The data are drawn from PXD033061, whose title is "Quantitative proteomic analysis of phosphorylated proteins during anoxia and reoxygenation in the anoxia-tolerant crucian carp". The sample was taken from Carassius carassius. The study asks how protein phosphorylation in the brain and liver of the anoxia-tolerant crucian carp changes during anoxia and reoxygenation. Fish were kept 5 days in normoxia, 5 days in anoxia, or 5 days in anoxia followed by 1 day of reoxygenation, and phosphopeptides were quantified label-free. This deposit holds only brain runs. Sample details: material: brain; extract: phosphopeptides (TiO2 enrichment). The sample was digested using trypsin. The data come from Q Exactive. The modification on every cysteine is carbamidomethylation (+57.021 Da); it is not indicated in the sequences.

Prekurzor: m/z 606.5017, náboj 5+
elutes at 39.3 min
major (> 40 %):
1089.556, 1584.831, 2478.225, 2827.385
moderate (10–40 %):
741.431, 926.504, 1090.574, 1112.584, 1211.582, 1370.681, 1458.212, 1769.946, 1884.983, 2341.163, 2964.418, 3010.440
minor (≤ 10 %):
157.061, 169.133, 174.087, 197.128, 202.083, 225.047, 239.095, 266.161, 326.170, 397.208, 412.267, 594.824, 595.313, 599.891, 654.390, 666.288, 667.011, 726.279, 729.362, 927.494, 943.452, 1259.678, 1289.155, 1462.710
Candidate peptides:
  NSSYVHGGLDNN(deam)GKPVEAVYGQSEIHKK [0.75]
  NSSYVHGGLDN(deam)NGKPVEAVYGQSEIHKK [0.10]
  none of these [0.15]
Protein match: Ras GTPase-activating protein-binding protein 1-like (LOC113057821, A0A6P6L9A7); Protein positions: 37-64
Assignments (first sequence): 412.267 = y3; 654.390 = y5; 741.431 = y6; 926.504 = y8; 1089.556 = y9; 594.824 = y10^2; 1259.678 = y11; 1584.831 = y14; 1769.946 = y16; 1884.983 = y17; 667.011 = y18^3; 2341.163 = y22; 2478.225 = y23; 1289.155 = y24^2; 1370.681 = y25^2; 2827.385 = y26; 202.083 = b2; 174.087 = a2; 169.133 = internal PV-CO; 197.128 = internal PV; 266.161 = internal HK; 326.170 = internal PVE; 397.208 = internal PVEA